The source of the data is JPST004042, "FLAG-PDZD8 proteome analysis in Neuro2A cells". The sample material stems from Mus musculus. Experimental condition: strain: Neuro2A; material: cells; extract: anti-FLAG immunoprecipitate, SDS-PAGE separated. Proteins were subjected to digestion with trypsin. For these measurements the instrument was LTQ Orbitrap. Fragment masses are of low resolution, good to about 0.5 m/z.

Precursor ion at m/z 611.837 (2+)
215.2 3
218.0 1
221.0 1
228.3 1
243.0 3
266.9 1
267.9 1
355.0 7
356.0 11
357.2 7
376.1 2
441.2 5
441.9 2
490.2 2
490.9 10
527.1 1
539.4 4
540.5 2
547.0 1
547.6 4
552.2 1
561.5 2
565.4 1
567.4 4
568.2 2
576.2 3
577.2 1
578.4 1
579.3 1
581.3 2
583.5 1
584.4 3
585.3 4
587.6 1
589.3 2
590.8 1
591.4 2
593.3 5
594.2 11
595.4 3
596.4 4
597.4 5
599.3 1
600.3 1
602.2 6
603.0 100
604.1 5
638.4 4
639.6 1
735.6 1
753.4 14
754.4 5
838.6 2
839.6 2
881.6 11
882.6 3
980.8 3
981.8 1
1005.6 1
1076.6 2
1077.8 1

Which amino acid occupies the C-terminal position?
That is lysine (K).

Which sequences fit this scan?
1. ELVKDVYSAAK | 0.99

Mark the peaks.
mz,ion
215.2,a2+
441.2,y8++
490.9,y9++
539.4,y5+
540.5,y5+ isotope
567.4,b5-H2O+
568.2,b5-H2O+ isotope
585.3,b5+
603.0,precursor-H2O++
638.4,y6+
639.6,y6+ isotope
753.4,y7+
754.4,y7+ isotope
881.6,y8+
882.6,y8+ isotope

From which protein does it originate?
Influenza virus NS1A-binding protein homolog (Ivns1abp, Q920Q8), residues 100 to 110.

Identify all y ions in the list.
y5, y6, y7, y8 and y9.

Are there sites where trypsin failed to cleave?
The count is 1, after K4.

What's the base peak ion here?
m/z 603.0 is precursor-H2O++: the whole peptide after loss of water.